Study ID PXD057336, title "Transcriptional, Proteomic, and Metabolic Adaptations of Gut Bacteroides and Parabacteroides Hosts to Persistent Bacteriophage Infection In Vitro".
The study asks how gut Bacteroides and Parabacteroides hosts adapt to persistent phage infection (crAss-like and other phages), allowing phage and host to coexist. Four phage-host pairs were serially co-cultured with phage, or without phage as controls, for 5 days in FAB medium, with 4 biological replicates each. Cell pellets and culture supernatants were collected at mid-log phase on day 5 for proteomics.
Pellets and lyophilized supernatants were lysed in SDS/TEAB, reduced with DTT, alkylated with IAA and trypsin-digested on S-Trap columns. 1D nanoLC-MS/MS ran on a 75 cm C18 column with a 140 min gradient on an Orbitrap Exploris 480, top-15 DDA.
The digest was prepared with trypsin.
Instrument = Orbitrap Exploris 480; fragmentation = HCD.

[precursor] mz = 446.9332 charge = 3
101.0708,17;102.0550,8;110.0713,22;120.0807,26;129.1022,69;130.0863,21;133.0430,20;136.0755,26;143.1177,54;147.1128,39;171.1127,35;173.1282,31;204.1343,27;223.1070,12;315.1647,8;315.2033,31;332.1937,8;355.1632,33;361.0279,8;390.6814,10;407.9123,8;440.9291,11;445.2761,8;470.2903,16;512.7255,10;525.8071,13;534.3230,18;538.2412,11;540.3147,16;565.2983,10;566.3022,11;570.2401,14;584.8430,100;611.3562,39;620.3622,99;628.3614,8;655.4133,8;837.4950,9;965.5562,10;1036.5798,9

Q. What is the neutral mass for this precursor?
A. (m/z − 1.00728) × 3 = 1337.778 Da.

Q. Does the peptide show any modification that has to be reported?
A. No reportable modification.

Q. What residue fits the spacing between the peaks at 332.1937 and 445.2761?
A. The step is 113.0824; leucine or isoleucine (L/I) has residue mass 113.0841 and matches it.

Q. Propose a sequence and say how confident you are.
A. VATQQRPILQGK (near certain, 99%)

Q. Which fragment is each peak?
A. 101.0708 is imm(Q), 129.1022 is y1-H2O, 130.0863 is y1-NH3, 143.1177 is a2, 147.1128 is y1, 171.1127 is b2, 204.1343 is y2, 315.1647 is y3-NH3, 332.1937 is y3, 440.9291 is precursor-H2O+++, 445.2761 is y4, 470.2903 is y8++, 525.8071 is y9-NH3++, 534.3230 is y9++, 584.8430 is y10++, 611.3562 is y11-H2O++, 620.3622 is y11++, 655.4133 is y6